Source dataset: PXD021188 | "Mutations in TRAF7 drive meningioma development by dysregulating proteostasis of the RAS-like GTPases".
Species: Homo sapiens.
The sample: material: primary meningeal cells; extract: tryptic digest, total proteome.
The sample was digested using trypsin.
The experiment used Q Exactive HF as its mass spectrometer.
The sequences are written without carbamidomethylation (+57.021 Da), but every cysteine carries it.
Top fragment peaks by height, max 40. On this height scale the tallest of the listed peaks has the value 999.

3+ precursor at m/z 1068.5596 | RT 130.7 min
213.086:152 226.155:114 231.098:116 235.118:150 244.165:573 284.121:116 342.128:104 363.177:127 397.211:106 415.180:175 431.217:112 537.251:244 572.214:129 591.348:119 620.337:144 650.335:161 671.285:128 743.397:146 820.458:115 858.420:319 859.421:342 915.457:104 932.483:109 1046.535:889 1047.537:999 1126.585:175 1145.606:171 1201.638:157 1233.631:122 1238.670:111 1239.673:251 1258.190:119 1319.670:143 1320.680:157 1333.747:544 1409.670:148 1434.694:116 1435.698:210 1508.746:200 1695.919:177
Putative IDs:
- ETETEVLLLEHDVPHQPFSQAVLSFLPK: 90%
Modifications: none | Elemental formula: C147H227N35O45 | Monoisotopic mass: 3202.6550 Da | Share of listed intensity explained: 35% | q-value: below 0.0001 | Taxon: Homo sapiens | Residues whose order the peaks leave open: E1-T2, E3-V6, L9-D12, P14-Q16, P17-L23, S24-L26, P27-K28
Ion assignments: [(213.086, "b2-H2O"), (226.155, "y2-H2O"), (231.098, "b2"), (244.165, "y2"), (342.128, "b3-H2O"), (363.177, "internal PHQ"), (572.214, "b5-H2O"), (591.348, "y5"), (671.285, "b6-H2O"), (915.457, "b8"), (1201.638, "y21^2"), (1258.190, "y22^2"), (1333.747, "y12"), (1409.670, "b12"), (1508.746, "b13"), (1695.919, "y15")]